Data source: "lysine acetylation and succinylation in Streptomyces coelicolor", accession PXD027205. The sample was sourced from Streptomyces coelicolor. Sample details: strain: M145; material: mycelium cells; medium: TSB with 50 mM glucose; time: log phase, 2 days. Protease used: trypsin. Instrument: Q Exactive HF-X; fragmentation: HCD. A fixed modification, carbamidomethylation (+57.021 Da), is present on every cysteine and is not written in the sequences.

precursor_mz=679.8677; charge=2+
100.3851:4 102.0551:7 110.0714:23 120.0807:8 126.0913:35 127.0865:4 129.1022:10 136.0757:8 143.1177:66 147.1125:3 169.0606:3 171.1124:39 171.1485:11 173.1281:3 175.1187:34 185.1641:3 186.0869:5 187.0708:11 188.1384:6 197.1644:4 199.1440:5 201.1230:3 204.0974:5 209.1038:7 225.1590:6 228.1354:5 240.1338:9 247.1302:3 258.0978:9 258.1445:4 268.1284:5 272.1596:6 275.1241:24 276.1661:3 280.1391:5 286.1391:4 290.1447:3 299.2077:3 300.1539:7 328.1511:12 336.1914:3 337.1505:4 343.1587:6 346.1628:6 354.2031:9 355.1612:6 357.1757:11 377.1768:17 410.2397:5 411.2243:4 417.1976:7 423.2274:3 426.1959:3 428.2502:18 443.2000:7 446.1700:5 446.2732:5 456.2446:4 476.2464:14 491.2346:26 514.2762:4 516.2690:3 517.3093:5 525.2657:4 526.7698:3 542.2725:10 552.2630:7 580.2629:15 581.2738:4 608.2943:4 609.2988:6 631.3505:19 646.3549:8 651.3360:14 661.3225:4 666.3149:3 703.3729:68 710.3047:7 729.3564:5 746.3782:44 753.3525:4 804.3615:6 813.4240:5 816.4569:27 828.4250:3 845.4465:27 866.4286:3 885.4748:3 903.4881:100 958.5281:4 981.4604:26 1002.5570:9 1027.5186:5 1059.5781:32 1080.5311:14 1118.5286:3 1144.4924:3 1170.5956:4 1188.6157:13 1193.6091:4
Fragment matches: y1 (175.1187) | y2 (290.1447) | y3 (377.1768) | y4 (476.2464) | y5 (646.3549) | y6 (703.3729) | y7 (816.4569) | y8 (903.4881) | y9 (1002.5570) | y10 (1059.5781) | y11 (1188.6157) | b2 (171.1124) | b3 (300.1539) | b4 (357.1757) | b5 (456.2446) | y8-H2O (885.4748) | b6-H2O (525.2657) | a2 (143.1177) | a3 (272.1596) | a5 (428.2502) | internal-EG-H2O (169.0606) | internal-SL-CO (173.1281) | internal-EG (187.0708) | internal-SL (201.1230) | internal-GK[Acetyl] (228.1354) | internal-SLG-H2O (240.1338) | internal-SLG (258.1445) | internal-EGV-H2O (268.1284) | internal-EGV (286.1391) | imm E (102.0551) | imm K(ac)-NH3 (126.0913)
Interpretation: GIEGVSLGK[Acetyl]VSDR, 0.99
Chemical formula: C57H99N17O21 | Matched intensity: 52% | Source protein: Malate oxidoreductase (SCO2951, Q9L1U4) | Protein positions: 74-86 | Protein's organism: Streptomyces coelicolor